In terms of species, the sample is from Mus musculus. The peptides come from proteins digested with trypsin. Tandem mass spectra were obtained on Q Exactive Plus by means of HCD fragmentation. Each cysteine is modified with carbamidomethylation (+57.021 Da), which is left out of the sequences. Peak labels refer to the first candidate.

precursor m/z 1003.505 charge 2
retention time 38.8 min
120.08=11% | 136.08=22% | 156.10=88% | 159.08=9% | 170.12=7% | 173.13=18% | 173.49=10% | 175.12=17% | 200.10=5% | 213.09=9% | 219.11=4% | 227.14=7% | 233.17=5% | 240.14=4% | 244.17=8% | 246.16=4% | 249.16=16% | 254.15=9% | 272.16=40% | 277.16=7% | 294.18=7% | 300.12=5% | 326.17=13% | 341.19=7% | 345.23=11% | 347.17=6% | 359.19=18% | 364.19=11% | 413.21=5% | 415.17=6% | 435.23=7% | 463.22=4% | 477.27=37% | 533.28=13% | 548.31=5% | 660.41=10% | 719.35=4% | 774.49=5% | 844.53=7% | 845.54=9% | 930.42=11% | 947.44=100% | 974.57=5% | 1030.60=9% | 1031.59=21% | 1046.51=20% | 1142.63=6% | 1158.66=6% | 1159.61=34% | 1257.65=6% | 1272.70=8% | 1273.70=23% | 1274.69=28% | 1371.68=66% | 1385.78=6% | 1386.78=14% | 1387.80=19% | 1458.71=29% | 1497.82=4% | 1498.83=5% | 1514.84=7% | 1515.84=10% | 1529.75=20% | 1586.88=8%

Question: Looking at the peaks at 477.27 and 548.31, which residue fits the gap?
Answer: For a gap of 71.04, the match is alanine (A), with residue mass 71.04.

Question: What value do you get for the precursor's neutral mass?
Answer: It comes to 2004.995 Da, via (m/z − 1.00728) × 2.

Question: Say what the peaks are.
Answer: 175.12 -> y1+ | 246.16 -> y2+ | 533.28 -> y4+ | 719.35 -> y6+ | 947.44 -> y8+ | 1046.51 -> y9+ | 1159.61 -> y10+ | 1371.68 -> y12+ | 1458.71 -> y13+ | 1529.75 -> y14+ | 277.16 -> b2+ | 477.27 -> b3+ | 548.31 -> b4+ | 930.42 -> y8-NH3+ | 249.16 -> a2+ | 159.08 -> int(AS) | 213.09 -> int(PD) | 244.17 -> int(K(+72.02)A-CO) | 272.16 -> int(K(+72.02)A) | 300.12 -> int(SPD) | 326.17 -> int(PDL) | 341.19 -> int(K(+72.02)AS-H2O) | 359.19 -> int(K(+72.02)AS) | 364.19 -> int(YK(+72.02)) | 413.21 -> int(SPDL) | 415.17 -> int(PMGE) | 435.23 -> int(YK(+72.02)A) | 136.08 -> immonium Y

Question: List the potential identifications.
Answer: LYK(+72.02)ASPDLVPMGEWTAR
Assignment confidence: 0.90

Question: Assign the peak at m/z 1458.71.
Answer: At m/z 1458.71: y13+, corresponding to the last 13 residues (SPDLVPMGEWTAR), charge 1+.

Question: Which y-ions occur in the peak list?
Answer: y1, y2, y4, y6, y8, y9, y10, y12, y13 and y14.